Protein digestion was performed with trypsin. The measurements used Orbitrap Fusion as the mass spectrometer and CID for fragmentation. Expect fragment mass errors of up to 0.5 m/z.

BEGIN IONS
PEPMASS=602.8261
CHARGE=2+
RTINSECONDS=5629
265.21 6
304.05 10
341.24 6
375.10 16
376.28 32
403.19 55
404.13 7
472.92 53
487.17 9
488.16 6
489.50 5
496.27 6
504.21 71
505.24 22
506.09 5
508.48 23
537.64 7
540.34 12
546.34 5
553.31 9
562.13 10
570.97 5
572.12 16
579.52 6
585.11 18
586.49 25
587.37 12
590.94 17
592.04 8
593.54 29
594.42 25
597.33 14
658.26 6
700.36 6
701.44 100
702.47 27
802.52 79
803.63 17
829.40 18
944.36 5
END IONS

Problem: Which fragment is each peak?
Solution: y1 +K(tmt) (376.28); y4 +PEV (701.44); y5 +T (802.52); y7++ +NV (508.48); b2 +(ac)-M(ox)N (304.05); b3 +V (403.19); b4 +T (504.21); b7 +PEV (829.40); b4-NH3 (487.17); a3 (375.10); b3 13C (404.13); b4 13C (505.24); y4 13C (702.47); y5 13C (803.63)

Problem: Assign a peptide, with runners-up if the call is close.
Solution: (ac)-M(ox)NVTPEVK(tmt) (confidence 0.95)

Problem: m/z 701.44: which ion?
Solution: m/z 701.44 represents y4, namely the last 4 residues (PEVK), charge 1+.

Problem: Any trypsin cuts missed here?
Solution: No.